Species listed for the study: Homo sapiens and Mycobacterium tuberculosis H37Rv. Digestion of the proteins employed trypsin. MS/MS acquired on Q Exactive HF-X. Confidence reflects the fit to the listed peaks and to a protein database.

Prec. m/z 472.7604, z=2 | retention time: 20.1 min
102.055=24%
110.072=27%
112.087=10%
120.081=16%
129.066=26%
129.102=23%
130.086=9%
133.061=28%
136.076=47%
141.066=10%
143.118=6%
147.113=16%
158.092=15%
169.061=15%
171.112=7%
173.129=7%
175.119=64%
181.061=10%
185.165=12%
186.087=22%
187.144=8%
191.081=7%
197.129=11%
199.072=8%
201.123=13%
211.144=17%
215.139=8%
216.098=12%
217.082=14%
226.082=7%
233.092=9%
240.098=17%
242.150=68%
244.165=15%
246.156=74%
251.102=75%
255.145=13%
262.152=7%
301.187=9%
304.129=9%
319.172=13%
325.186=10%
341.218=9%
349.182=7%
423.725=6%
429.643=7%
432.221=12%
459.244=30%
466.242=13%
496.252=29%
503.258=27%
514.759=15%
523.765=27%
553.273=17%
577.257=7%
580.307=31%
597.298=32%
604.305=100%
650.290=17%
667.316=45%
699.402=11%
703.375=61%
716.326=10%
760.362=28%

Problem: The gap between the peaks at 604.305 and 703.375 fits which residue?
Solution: Peak-to-peak difference 99.070; matches valine (V), residue mass 99.068.

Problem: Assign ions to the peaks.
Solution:
604.305	y6
246.156	y2
242.150	b3
175.119	y1
703.375	y7
503.258	y5
129.066	b2
158.092	y1-NH3
432.221	y4
112.087	Imm-R-NH3
341.218	b4

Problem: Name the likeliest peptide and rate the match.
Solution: AGIVTAADAR
Confidence in the match: almost certain, 99%
Probable second peptide in the scan: DYNSFGSR/2 at m/z 473.21, with y2 262.152, y3 319.172, y4 466.242, y5 553.273, y6 667.316